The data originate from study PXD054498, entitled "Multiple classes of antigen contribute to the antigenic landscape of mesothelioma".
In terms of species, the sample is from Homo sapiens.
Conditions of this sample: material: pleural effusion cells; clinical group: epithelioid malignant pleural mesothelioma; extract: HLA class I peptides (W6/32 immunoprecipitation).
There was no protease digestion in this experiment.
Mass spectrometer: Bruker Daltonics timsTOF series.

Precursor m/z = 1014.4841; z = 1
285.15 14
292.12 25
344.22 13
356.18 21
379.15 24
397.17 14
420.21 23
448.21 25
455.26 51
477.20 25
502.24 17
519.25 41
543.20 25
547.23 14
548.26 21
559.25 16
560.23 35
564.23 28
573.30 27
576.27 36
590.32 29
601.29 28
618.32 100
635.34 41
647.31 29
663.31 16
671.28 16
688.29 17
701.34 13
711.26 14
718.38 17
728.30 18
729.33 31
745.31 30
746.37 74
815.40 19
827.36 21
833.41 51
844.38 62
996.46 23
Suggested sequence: AVVGQYQSY
ID confidence: 0.99
Chemical formula: C46H67N11O15; Monoisotopic mass: 1013.4818 Da; Error: -4.9 ppm; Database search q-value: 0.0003; From protein: GDH/6PGL endoplasmic bifunctional protein (H6PD, O95479); Location: 308-316; Species: Homo sapiens; Neutral mass: 1013.477 Da; Residues whose order the peaks leave open: A1-V2
Explained peaks:
mz,ion
397.17,y3
560.23,y4
688.29,y5
745.31,y6
844.38,y7
455.26,b5
618.32,b6
746.37,b7
833.41,b8
379.15,y3-H2O
543.20,y4-NH3
671.28,y5-NH3
728.30,y6-NH3
827.36,y7-NH3
601.29,b6-NH3
729.33,b7-NH3
815.40,b8-H2O
590.32,a6
718.38,a7
996.46,prec-H2O
285.15,VGQ internal
292.12,QY internal
448.21,VGQY internal
477.20,GQYQ internal